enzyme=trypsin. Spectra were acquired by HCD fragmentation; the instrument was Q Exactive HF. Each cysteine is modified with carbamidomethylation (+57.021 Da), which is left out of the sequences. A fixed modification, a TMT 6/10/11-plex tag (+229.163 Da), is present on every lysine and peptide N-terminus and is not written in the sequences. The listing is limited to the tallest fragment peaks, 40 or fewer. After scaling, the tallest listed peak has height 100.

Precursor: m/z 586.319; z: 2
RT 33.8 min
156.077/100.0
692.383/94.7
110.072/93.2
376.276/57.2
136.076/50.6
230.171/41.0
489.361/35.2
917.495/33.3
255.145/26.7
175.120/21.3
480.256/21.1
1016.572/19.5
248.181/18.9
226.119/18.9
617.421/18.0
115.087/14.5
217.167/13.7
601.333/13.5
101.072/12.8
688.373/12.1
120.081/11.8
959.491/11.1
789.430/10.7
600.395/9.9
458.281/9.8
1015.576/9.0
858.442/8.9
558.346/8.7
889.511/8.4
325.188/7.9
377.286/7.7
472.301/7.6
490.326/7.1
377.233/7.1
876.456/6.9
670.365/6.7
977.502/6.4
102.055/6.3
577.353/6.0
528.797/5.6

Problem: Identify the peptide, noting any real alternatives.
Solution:
1) FLSDPQVH (99%)

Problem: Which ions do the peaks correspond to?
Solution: 101.072 [Q immonium], 110.072 [H immonium], 120.081 [F immonium], 156.077 [y1], 226.119 [internal-PQ], 230.171 [cleaved tag], 255.145 [y2], 325.188 [internal-PQV], 377.233 [b1], 480.256 [y4], 490.326 [b2], 577.353 [b3], 692.383 [b4], 789.430 [b5], 917.495 [b6], 1016.572 [b7]

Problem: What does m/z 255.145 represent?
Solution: The peak at m/z 255.145 comes from y2, that is, the last 2 residues (VH), charge 1+.